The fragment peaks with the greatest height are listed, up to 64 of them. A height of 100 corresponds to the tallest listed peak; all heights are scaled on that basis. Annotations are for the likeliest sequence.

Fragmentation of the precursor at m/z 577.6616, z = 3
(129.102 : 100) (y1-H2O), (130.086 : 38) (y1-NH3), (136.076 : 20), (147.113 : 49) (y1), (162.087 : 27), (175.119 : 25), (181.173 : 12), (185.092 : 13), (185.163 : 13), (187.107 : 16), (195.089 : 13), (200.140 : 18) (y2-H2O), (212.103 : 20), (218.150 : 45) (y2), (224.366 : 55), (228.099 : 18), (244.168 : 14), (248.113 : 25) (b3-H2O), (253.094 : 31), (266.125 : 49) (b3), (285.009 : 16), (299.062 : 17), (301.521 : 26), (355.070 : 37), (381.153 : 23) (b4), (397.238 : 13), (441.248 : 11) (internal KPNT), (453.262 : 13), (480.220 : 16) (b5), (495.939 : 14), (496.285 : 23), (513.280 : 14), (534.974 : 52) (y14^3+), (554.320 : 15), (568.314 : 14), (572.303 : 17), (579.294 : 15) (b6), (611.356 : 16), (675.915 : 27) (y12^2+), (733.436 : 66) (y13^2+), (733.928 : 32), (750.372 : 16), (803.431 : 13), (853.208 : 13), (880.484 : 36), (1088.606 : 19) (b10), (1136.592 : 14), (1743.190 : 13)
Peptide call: AGHDVVRPQKPNTIAK
How sure: fairly confident
Mods: none | Formula: C75H127N25O22 | Precursor error: +2.4 ppm | From protein: Threonine synthase (thrC, A0ABY6I7D7) | Position in protein: 312-327 | Species: Streptomyces peucetius | Precursor neutral mass: 1729.963 Da

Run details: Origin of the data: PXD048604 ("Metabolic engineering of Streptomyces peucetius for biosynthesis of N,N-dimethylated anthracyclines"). The sample was obtained from Streptomyces peucetius subsp. caesius. Digested with trypsin. Spectra were recorded on Q Exactive HF using HCD fragmentation.